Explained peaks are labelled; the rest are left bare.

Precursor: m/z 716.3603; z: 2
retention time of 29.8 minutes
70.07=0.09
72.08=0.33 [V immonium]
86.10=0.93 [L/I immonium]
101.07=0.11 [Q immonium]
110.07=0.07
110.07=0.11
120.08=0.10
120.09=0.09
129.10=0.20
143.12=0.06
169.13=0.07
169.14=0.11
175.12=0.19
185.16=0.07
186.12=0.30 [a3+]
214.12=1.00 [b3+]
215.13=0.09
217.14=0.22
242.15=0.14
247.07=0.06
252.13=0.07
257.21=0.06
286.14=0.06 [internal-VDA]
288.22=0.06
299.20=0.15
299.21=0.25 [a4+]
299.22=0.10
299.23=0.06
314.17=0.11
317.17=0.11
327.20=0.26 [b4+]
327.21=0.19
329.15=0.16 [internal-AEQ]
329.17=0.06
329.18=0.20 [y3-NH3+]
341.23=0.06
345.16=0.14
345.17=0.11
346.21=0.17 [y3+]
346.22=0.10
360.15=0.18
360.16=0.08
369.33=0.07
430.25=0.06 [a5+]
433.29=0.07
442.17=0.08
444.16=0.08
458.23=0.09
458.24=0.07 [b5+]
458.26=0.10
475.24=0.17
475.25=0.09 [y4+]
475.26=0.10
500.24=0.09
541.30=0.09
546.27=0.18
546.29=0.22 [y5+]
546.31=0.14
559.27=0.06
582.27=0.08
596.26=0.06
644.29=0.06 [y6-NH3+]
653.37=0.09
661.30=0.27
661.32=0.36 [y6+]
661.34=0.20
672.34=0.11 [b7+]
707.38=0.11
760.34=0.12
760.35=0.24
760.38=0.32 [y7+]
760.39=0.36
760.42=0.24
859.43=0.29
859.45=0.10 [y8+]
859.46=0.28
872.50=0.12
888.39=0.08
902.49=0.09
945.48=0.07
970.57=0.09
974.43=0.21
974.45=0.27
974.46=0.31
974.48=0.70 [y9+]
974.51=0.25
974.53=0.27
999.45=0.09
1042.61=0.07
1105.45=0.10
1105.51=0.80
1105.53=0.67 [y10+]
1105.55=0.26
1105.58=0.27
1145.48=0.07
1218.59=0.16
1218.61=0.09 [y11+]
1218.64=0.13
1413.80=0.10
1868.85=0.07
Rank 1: GGVIMDVVDAEQAK [0.99]
PTMs: none
Error: -1.0 ppm
Intensity explained: 38%
Protein's organism: Streptomyces globisporus
Precursor neutral mass: 1430.706 Da

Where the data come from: Sample source (organism): Streptomyces globisporus. The protein sample was treated with trypsin for digestion. Mass spectrometer: TripleTOF 5600.